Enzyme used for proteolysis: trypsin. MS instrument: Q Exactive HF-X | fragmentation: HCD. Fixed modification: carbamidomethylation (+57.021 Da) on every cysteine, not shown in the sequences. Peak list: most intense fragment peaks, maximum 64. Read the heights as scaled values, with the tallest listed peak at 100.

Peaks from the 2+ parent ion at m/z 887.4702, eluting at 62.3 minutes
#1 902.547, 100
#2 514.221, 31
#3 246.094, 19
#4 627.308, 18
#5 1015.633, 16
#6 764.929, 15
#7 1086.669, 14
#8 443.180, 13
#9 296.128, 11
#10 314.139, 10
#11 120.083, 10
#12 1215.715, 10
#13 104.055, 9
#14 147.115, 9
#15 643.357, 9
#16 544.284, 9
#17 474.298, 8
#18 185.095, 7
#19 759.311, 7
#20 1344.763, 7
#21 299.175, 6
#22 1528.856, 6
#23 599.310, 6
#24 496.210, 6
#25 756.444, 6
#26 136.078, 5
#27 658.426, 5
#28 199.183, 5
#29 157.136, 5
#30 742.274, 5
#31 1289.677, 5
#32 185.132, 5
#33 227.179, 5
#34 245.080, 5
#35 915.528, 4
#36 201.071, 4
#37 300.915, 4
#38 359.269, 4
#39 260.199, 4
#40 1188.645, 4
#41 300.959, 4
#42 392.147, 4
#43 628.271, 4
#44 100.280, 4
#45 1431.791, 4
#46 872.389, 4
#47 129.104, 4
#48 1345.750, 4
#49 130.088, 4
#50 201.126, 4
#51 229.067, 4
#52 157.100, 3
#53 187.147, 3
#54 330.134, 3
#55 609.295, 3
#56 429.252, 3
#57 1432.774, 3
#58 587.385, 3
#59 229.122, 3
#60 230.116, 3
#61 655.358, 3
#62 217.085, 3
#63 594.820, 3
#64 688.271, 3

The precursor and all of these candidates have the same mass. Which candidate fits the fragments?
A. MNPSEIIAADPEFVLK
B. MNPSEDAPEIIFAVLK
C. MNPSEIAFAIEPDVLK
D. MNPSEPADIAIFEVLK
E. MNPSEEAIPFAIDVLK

Candidate E, MNPSEEAIPFAIDVLK.

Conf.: confident
Fragment annotation: y1+ 147.115, y2+ 260.199, y3+ 359.269, y4+ 474.298, y5+ 587.385, y6+ 658.426, y8+ 902.547, y9+ 1015.633, y10+ 1086.669, y11+ 1215.715, y12+ 1344.763, y13+ 1431.791, y14+ 1528.856, y14++ 764.929, b2+ 246.094, b6+ 688.271, b7+ 759.311, b8+ 872.389, y1-H2O+ 129.104, y1-NH3+ 130.088, b2-NH3+ 229.067, int(PS-CO) 157.100, int(AI-CO) 157.136, int(PS) 185.095, int(AI) 185.132, int(ID-CO) 201.126, int(SE) 217.085, int(ID) 229.122, int(PSE-H2O) 296.128, int(PSE) 314.139, int(EEA) 330.134, int(PSEE) 443.180, int(PSEEA) 514.221, int(PFAID) 544.284, int(PSEEAI) 627.308, int(PFAIDV) 643.357, immonium M 104.055, immonium F 120.083